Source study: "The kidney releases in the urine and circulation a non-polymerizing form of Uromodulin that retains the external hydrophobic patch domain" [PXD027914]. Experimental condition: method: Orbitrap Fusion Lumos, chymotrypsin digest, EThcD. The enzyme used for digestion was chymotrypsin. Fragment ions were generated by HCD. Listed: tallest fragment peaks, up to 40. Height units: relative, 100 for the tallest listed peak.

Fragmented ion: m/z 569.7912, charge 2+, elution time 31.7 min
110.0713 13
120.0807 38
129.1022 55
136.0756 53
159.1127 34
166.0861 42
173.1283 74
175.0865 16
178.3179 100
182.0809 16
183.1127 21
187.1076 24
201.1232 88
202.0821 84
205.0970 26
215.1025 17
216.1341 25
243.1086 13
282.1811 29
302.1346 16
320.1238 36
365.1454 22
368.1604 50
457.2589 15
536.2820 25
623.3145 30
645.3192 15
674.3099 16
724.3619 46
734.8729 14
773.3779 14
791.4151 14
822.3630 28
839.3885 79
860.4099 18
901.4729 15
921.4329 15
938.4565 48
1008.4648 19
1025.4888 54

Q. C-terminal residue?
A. F, phenylalanine.

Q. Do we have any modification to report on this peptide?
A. None.

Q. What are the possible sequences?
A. ISVDTSKNQF (99%)

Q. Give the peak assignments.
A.
imm. F 120.0807
SV-CO internal 159.1127
y1 166.0861
a2 173.1283
b2-H2O 183.1127
SV internal 187.1076
b2 201.1232
VD internal 215.1025
SK internal 216.1341
NQ internal 243.1086
b3-H2O 282.1811
SVD internal 302.1346
y4 536.2820
y5 623.3145
y6 724.3619
y7-NH3 822.3630
y7 839.3885
y8-NH3 921.4329
y8 938.4565
y9-NH3 1008.4648
y9 1025.4888

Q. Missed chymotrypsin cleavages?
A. None.

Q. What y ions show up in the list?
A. y1, y4, y5, y6, y7, y8 and y9.

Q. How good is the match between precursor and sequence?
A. The calculated m/z equals 569.7906; accordingly, the error equals +1.1 ppm.